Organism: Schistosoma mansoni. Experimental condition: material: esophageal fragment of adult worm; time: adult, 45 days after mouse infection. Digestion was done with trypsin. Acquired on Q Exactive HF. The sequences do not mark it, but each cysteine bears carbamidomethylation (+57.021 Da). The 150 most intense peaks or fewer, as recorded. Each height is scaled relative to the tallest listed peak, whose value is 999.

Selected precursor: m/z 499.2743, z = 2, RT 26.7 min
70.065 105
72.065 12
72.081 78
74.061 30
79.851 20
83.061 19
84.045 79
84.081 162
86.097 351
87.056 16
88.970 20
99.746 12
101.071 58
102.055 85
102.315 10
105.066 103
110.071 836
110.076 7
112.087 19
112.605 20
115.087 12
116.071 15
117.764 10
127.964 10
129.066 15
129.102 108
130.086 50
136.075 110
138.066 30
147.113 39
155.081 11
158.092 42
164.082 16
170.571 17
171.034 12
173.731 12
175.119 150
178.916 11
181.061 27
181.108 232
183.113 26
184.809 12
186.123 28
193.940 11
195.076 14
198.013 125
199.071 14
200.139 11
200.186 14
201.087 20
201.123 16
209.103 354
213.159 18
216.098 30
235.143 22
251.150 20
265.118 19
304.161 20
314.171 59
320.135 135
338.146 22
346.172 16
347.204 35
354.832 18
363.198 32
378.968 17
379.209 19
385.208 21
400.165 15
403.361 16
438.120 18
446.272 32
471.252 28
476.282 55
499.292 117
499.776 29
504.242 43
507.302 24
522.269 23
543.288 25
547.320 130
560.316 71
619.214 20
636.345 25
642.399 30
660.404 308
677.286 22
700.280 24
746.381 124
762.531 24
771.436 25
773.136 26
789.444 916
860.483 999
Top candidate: HAELAISTR [high, 99%]
Mods: none
Theoretical neutral mass: 996.5352 Da
Precursor error: -1.2 ppm
Share of listed intensity explained: 69%
Backbone bonds with an ion: 7 of 8
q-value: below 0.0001
Precursor neutral mass: 996.534 Da
Order not shown by the fragments: S7-T8
Marked peaks: T immonium (74.061), E-H2O immonium (84.045), L/I immonium (86.097), E immonium (102.055), H immonium (110.071), R-NH3 immonium (112.087), y1-NH3 (158.092), y1 (175.119), a2 (181.108), internal-IS-H2O (183.113), internal-AE (201.087), internal-IS (201.123), b2 (209.103), internal-AEL (314.171), b3-H2O (320.135), b3 (338.146), y3-NH3 (346.172), y3 (363.198), internal-AELA (385.208), y4 (476.282), b5 (522.269), y5 (547.320), y6-H2O (642.399), y6 (660.404), y7-H2O (771.436), y7 (789.444), y8 (860.483)